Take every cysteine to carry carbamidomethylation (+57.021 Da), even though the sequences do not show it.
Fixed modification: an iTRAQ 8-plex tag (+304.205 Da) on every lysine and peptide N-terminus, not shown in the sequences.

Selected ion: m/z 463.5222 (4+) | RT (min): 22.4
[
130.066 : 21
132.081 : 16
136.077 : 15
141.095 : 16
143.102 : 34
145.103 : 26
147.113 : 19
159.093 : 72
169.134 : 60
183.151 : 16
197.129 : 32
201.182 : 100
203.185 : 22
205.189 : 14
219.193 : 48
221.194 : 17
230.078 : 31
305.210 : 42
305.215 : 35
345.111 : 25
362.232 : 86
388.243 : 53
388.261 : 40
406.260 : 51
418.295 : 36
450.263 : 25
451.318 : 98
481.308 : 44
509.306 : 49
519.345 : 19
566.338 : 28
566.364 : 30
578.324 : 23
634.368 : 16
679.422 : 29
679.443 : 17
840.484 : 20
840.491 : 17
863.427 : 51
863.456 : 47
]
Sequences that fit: {"TIDNDIPVIDK": "99%"}
Elemental formula: C68[13C]14H139N19[15N]2O26
Calculated monoisotopic mass: 1850.0611 Da
Precursor error: -0.7 ppm
Explained intensity: 23%
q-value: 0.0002
Measured neutral mass: 1850.060 Da
Matched peaks: 305.210 [cleaved tag], 406.260 [b_1], 451.318 [y_1], 519.345 [b_2], 566.338 [y_2], 634.368 [b_3], 679.422 [y_3], 863.427 [b_5]

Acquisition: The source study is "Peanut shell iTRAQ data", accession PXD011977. The sample was prepared from Arachis hypogaea. Proteomic identification and quantitation of peanut shells under different treatment conditions. Samples were iTRAQ-labelled, pooled into two multiplexed sets, and each set was separated into high-pH reversed-phase fractions analysed by LC-MS/MS. Conditions of this sample: run type: fraction series; material: shell; extract: high-pH reversed-phase peptide fraction; itraq channels: mixed treatment conditions. Protease for the digest: trypsin. For these measurements the instrument was TripleTOF 5600.